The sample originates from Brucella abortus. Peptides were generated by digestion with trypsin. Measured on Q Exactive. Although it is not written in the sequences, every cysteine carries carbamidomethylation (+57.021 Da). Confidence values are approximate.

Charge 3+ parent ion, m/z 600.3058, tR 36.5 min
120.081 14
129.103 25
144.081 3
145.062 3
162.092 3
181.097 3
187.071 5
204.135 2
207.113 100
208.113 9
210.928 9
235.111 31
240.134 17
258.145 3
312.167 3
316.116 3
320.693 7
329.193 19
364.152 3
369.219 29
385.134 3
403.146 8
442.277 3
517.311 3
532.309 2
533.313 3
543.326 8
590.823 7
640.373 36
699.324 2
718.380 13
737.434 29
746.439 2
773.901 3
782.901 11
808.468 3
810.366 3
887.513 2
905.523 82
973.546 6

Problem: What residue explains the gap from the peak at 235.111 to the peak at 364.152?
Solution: Gap 129.041: glutamate (E), residue mass 129.043.

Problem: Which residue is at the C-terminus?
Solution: The residue is arginine (R).

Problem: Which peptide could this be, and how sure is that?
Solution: SFESGEEKPAPPTIPGR (99%)

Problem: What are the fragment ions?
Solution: 120.081: imm. F, 145.062: int SG, 187.071: int GE, 207.113: a2, 235.111: b2, 240.134: int EK-H2O, 258.145: int EK, 312.167: y3-NH3, 316.116: int GEE, 320.693: y6 2+, 329.193: y3, 364.152: b3, 369.219: y7 2+, 403.146: int ESGE, 442.277: y4, 517.311: y10 2+, 543.326: y5, 640.373: y6, 718.380: y14 2+, 737.434: y7, 773.901: y15-H2O 2+, 782.901: y15 2+, 808.468: y8, 887.513: y9-H2O, 905.523: y9